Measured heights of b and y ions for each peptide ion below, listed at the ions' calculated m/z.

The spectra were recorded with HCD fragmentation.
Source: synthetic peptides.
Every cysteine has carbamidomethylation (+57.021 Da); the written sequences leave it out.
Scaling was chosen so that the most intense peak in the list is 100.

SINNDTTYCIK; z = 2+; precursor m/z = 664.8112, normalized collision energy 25
(147.113,20) (y1)
(201.123,54) (b2)
(260.197,10) (y2)
(315.166,17) (b3)
(420.228,29) (y3)
(429.209,6) (b4)
(507.732,4) (y8++)
(544.236,9) (b5)
(564.753,45) (y9++)
(583.291,29) (y4)
(621.295,5) (y10++)
(645.284,3) (b6)
(684.339,33) (y5)
(785.386,52) (y6)
(900.413,44) (y7)
(909.395,1) (b8)
(1014.456,42) (y8)
(1128.499,100) (y9)
(1182.510,1) (b10)

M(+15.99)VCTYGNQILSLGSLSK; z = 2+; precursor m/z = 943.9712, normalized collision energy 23
(247.111,33) (b2)
(407.142,33) (b3)
(491.282,50) (y5)
(508.189,17) (b4)
(671.253,17) (b5)
(691.398,67) (y7)
(804.483,50) (y8)
(820.919,67) (y15++)
(917.567,33) (y9)
(1083.460,17) (b9)
(1196.544,33) (b10)
(1216.690,100) (y12)
(1379.753,33) (y13)
(1480.801,17) (y14)
(1640.831,17) (y15)

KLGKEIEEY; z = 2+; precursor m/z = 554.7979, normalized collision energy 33
(182.081,100) (y1)
(242.186,10) (b2)
(278.676,1) (b5++)
(299.208,11) (b3)
(311.124,9) (y2)
(335.218,2) (b6++)
(399.740,7) (b7++)
(427.303,14) (b4)
(440.166,2) (y3)
(464.261,22) (b8++)
(553.250,2) (y4)
(556.345,10) (b5)
(669.429,17) (b6)
(682.293,1) (y5)
(798.472,36) (b7)
(810.388,3) (y6)
(867.409,34) (y7)
(927.515,30) (b8)
(980.494,24) (y8)

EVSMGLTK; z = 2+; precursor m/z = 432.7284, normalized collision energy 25
(147.113,9) (y1)
(229.118,7) (b2)
(248.160,23) (y2)
(275.157,2) (y5++)
(318.673,18) (y6++)
(361.245,5) (y3)
(368.207,2) (y7++)
(418.266,70) (y4)
(549.307,22) (y5)
(636.339,100) (y6)
(735.407,3) (y7)

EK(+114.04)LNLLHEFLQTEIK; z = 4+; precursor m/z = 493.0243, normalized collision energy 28
(147.113,26) (y1)
(245.647,6) (y4++)
(260.197,36) (y2)
(309.676,8) (y5++)
(372.188,12) (b2)
(389.239,8) (y3)
(481.775,6) (b7++)
(485.272,6) (b3)
(490.287,100) (y4)
(546.296,28) (b8++)
(572.803,9) (y9++)
(618.346,43) (y5)
(619.830,65) (b9++)
(629.346,16) (y10++)
(676.372,44) (b10++)
(685.888,11) (y11++)
(742.909,9) (y12++)

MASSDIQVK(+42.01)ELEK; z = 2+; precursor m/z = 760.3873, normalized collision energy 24
(147.113,19) (y1)
(203.085,35) (b2)
(276.155,6) (y2)
(290.117,16) (b3)
(389.239,15) (y3)
(492.176,22) (b5)
(518.282,24) (y4)
(605.260,16) (b6)
(659.348,29) (y11++)
(688.388,59) (y5)
(694.867,18) (y12++)
(733.319,7) (b7)
(787.456,53) (y6)
(832.387,20) (b8)
(915.515,100) (y7)
(1028.599,34) (y8)
(1131.535,5) (b10)
(1143.626,40) (y9)
(1230.658,31) (y10)
(1317.690,62) (y11)
(1388.727,18) (y12)

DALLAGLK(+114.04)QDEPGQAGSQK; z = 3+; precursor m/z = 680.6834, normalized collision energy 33
(147.113,6) (y1)
(187.071,41) (b2)
(275.171,5) (y2)
(300.155,69) (b3)
(362.203,6) (y3)
(386.701,19) (y8++)
(413.239,23) (b4)
(419.225,19) (y4)
(484.277,16) (b5)
(490.262,23) (y5)
(541.298,7) (b6)
(618.321,5) (y6)
(675.342,13) (y7)
(693.834,15) (y12++)
(750.376,3) (y13++)
(772.395,100) (y8)
(778.887,7) (y14++)
(814.405,13) (y15++)
(870.947,8) (y16++)
(883.439,8) (b17++)
(901.437,13) (y9)
(1016.464,27) (y10)
(1144.523,22) (y11)
(1386.661,4) (y12)

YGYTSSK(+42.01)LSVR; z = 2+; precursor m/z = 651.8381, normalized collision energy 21
(175.119,16) (y1)
(221.092,20) (b2)
(274.187,21) (y2)
(361.219,44) (y3)
(384.155,41) (b3)
(409.740,3) (y7++)
(460.264,9) (y8++)
(474.303,32) (y4)
(485.203,30) (b4)
(541.796,59) (y9++)
(570.306,10) (y10++)
(572.235,10) (b5)
(644.409,25) (y5)
(659.267,3) (b6)
(731.441,52) (y6)
(818.473,100) (y7)
(829.373,9) (b7)
(919.521,97) (y8)
(942.457,17) (b8)
(1029.489,7) (b9)
(1082.584,13) (y9)
(1128.557,3) (b10)
(1139.605,18) (y10)